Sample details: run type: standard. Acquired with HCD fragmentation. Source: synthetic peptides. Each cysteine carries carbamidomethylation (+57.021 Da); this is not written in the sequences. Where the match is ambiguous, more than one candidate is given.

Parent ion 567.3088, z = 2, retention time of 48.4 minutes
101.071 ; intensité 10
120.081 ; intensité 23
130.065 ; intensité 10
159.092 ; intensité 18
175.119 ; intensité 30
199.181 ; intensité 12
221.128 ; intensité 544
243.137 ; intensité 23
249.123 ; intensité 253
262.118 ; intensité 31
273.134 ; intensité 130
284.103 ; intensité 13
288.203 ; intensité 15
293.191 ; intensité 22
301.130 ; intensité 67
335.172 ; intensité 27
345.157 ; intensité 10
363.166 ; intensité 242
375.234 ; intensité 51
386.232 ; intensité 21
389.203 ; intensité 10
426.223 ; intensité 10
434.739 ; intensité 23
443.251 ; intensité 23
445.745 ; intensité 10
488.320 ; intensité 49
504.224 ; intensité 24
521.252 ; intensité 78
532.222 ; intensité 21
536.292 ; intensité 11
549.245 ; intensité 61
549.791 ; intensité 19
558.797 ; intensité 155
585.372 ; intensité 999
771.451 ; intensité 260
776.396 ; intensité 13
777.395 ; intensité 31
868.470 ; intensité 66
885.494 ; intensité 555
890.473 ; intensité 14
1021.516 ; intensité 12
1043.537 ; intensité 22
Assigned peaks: 175.119 y1, 288.203 y2, 375.234 y3, 488.320 y4, 585.372 y5, 293.191 y5²⁺, 771.451 y6, 386.232 y6²⁺, 885.494 y7, 443.251 y7²⁺, 249.123 b2, 363.166 b3, 549.245 b4, 868.470 y7-NH3, 434.739 y7-NH3²⁺, 345.157 b3-H2O, 532.222 b4-NH3, 221.128 a2, 335.172 a3, 521.252 a4, 558.797 precursor-NH3²⁺, 262.118 int FN, 273.134 int NW-CO, 301.130 int NW, 120.081 immonium F, 159.092 immonium W
Top candidate: TFNWPISLR
Match probability: 99%
Chemical formula: C54H80N14O13; Calculated mass: 1132.6029 Da; Mass error: +0.1 ppm; Bond coverage: 7 of 8